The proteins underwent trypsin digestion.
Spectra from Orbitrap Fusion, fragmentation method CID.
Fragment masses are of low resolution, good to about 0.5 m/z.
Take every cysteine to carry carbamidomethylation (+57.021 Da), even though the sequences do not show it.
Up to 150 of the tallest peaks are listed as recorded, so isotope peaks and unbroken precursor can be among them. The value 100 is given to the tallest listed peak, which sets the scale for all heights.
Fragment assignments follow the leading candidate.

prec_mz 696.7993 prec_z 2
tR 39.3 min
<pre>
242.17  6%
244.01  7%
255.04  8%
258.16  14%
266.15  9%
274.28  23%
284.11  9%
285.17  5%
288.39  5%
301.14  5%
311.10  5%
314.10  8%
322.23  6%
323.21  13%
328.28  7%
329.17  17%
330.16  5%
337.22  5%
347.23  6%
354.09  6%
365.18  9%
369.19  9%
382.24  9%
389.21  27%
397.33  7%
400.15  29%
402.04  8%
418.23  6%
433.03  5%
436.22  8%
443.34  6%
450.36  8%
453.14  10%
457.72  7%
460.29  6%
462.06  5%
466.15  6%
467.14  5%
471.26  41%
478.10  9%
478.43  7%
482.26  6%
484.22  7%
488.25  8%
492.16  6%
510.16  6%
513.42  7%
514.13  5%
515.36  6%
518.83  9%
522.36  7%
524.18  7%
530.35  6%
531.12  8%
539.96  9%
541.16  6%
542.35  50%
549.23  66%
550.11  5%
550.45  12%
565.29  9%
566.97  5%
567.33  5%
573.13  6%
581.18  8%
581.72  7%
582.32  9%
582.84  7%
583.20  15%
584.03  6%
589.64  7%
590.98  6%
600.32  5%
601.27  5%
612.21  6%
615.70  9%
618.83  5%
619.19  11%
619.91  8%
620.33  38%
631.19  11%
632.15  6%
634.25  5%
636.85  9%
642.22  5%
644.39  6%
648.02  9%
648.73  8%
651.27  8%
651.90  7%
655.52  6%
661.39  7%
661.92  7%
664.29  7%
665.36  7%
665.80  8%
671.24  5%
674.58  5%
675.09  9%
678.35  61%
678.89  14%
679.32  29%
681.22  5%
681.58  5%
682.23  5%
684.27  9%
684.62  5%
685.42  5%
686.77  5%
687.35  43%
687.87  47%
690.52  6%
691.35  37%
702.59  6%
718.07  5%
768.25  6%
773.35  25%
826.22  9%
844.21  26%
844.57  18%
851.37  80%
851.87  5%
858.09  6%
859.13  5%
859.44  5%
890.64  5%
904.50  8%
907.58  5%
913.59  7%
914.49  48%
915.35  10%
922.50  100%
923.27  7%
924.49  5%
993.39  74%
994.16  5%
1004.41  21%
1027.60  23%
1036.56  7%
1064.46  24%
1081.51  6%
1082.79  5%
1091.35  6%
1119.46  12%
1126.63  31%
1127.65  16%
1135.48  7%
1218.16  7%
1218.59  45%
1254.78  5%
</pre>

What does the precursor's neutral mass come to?
Neutral mass = 2 × (m/z − 1.00728) = 1391.584 Da.

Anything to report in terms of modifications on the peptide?
No modifications to list.

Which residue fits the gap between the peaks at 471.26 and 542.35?
The step is 71.09; alanine (A) has residue mass 71.04 and matches it.

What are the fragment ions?
274.28: y2 +VR
389.21: y3 +D
549.23: y4 +C
620.33: y5 +A
691.35: y6 +A
851.37: y7 +C
922.50: y8 +A
993.39: y9 +A
1064.46: y10 +A
1135.48: y11 +A
258.16: b3 +AAD
329.17: b4 +A
400.15: b5 +A
471.26: b6 +A
542.35: b7 +A
773.35: b9 +CA
1004.41: b11 +AC
1119.46: b12 +D
1218.59: b13 +V
311.10: b4-18
382.24: b5-18
453.14: b6-18
684.27: b8-18
301.14: a4
443.34: a6
687.87: p-18^2
550.11: y4 13C

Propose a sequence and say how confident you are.
AADAAAACAACDVR
Probability: 99%

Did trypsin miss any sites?
None.

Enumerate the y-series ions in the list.
y2, y3, y4, y5, y6, y7, y8, y9, y10 and y11.